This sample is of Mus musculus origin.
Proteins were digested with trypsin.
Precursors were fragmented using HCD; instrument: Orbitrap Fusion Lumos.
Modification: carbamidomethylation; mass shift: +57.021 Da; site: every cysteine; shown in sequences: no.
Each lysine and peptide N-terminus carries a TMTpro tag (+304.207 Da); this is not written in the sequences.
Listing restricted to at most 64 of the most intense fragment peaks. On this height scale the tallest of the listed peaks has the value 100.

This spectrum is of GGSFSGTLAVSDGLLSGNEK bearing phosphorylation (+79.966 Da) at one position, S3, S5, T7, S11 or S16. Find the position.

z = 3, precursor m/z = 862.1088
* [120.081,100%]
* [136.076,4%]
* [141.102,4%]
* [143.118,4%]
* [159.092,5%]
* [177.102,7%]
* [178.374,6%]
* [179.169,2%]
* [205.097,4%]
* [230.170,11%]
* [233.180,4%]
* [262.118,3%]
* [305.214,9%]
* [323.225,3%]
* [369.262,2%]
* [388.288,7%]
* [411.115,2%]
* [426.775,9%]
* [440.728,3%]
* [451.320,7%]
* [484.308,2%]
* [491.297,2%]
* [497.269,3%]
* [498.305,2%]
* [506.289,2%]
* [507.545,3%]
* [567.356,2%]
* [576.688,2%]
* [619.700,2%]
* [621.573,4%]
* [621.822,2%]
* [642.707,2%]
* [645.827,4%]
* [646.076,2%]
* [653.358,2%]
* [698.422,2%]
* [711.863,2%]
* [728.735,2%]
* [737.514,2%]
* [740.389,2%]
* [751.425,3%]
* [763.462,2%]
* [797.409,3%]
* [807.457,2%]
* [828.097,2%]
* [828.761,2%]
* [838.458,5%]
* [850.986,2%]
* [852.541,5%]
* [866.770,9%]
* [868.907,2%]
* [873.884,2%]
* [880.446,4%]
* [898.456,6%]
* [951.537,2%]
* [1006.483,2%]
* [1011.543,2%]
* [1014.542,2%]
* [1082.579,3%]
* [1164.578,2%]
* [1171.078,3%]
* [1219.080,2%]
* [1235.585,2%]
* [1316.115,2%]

S11 carries the modification: GGSFSGTLAVS[Phospho]DGLLSGNEK. When tested against b7 at 898.456, b8 at 1011.543 and b9 at 1082.579, the placement at S11 holds and the placement at T7 does not. There is a fit between y5 at 838.458 and y6 at 951.537 and S11, and none between y5 at 838.458 and y6 at 951.537 and S16. Fits S11, not S5: b6 at 797.409, b7 at 898.456 and b9 at 1082.579.

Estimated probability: 0.99
Fragment assignments: imm F 120.08, tag ion 305.21, y1 451.32, b7 898.46, y5 838.46, b7-H2O 880.45, b9 1082.58, b6 797.41, y4 751.43, b8 1011.54, b4 653.36, b3 506.29, y6 951.54, b5 740.39